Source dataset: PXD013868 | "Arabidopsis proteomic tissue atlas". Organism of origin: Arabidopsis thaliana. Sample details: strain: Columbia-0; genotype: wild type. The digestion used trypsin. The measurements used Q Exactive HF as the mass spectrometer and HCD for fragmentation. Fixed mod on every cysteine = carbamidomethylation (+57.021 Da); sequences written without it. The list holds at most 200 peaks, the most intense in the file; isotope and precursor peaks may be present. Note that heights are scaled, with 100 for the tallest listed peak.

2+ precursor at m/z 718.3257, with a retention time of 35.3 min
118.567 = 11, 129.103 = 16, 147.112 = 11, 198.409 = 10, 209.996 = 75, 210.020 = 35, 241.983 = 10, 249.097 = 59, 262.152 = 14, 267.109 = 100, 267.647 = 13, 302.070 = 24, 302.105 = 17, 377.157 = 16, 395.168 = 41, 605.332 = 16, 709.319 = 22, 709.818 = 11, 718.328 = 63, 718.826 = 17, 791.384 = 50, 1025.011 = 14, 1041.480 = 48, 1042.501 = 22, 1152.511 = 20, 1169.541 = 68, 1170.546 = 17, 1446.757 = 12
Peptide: EHQSYGELTESR
Confidence: 90%
Mods: none
Elemental formula: C59H90N18O24
Share of listed intensity explained: 68%
Cleavages seen: 5 of 11
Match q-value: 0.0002
Residues whose order the peaks leave open: E1-H2, S4-Y5, G6-E7, L8-E10, S11-R12
Annotation: b2-H2O+ (249.097); y2+ (262.152); b2+ (267.109); b3-H2O+ (377.157); b3+ (395.168); y5+ (605.332); prec-H2O++ (709.319); prec-H2O++ 13C (709.818); prec++ (718.328); prec++ 13C (718.826); y7+ (791.384); y9+ (1041.480); y10-NH3+ (1152.511); y10+ (1169.541); y10+ 13C (1170.546)